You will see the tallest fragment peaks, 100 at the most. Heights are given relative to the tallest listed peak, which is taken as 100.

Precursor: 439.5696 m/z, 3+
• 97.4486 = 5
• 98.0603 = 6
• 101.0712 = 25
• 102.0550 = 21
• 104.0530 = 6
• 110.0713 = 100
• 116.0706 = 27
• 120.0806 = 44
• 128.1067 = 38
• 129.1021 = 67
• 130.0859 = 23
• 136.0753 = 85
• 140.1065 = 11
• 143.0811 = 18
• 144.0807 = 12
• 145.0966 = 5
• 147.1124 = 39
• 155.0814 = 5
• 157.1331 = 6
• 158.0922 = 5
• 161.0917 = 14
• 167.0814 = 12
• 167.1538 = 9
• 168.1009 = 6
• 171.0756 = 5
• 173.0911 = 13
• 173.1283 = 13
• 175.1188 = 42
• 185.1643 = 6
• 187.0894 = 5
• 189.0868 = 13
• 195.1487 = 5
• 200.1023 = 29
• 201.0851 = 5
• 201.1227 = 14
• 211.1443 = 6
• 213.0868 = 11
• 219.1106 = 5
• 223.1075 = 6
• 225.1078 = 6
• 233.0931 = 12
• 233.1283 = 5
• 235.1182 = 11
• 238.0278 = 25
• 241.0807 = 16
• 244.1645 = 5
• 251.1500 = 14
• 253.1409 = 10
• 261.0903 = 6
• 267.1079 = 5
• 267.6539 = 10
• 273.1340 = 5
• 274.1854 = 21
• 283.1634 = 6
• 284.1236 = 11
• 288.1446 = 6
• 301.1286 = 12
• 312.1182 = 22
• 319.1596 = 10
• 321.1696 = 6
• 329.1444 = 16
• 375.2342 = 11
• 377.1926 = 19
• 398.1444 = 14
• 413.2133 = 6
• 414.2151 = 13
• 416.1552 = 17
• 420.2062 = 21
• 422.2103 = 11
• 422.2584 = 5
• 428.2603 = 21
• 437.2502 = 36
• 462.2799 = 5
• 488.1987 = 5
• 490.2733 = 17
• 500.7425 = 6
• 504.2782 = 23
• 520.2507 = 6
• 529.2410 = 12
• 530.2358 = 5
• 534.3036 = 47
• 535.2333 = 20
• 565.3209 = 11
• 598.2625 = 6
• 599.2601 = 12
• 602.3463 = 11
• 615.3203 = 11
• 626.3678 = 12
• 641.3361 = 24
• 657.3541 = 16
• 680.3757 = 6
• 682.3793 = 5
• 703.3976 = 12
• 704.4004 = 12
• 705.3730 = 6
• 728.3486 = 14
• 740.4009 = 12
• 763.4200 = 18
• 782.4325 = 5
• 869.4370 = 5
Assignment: HPAAIVDDLHTK - high
Modifications: none; Calculated monoisotopic mass: 1315.6884 Da; Intensity explained: 22%; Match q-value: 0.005; Precursor neutral mass: 1315.687 Da
Fragment matches:
  110.0713 H immonium
  116.0706 y2-NH3²⁺
  129.1021 y1-H2O
  130.0859 y1-NH3
  147.1124 y1
  235.1182 b2
  288.1446 b3-H2O
  377.1926 b4
  414.2151 y7²⁺
  462.2799 a5
  490.2733 b5
  728.3486 y6
Apparently also in the isolation window: STEMEVHELSR (3+), giving y1 175.1188, b2 189.0868, y3 375.2342, y4 504.2782, y5 641.3361, y6 740.4009

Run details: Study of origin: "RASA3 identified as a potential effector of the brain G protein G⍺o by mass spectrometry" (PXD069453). The specimen is from Mus musculus. Experimental condition: material: whole brain lysate immunoprecipitate; treatment: control IgG IP; extract: gel plug in-gel tryptic digest. Digested with trypsin. Acquisition was done on Q Exactive Plus.